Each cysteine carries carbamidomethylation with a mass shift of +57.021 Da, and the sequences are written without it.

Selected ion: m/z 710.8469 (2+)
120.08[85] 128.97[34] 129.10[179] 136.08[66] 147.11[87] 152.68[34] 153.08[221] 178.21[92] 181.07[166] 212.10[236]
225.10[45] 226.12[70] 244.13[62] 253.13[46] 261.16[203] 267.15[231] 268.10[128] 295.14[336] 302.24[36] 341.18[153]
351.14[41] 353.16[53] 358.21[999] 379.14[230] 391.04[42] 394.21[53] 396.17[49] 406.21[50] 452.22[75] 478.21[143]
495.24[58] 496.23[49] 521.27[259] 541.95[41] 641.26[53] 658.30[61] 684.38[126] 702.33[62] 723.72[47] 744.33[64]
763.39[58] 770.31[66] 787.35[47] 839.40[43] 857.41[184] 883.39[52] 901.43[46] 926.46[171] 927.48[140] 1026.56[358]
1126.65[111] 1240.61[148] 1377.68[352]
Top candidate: (carb)-HSQVYELYPNK
Match probability: 90%
Modified residues: carbamylation on the N-terminus | Chemical formula: C64H93N17O20
Fragment ions:
129.10 y1-H2O
136.08 immonium Y
147.11 y1
153.08 a1
181.07 b1
212.10 internal PN
244.13 y2-NH3
261.16 y2
268.10 b2
341.18 y3-NH3
358.21 y3
379.14 b3-NH3
396.17 b3
478.21 b4-NH3
495.24 b4
521.27 y4
641.26 b5-NH3
658.30 b5
702.33 precursor-NH3(2+)
763.39 y6
770.31 b6-NH3
787.35 b6
883.39 b7-NH3
926.46 y7
1240.61 y10

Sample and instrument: Species in the dataset: Spodoptera frugiperda and Trichoplusia ni. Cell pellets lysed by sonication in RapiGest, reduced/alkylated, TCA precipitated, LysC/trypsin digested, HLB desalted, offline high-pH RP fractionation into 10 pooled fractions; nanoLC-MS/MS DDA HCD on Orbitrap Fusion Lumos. Sample details: strain: High Five; material: cells; extract: tryptic peptides, high pH reversed-phase prefractionated; method: MaxQuant Andromeda peak list, HCD FTMS. Proteins were subjected to digestion with trypsin. Charge deconvolution was applied to those fragments whose charge was readable.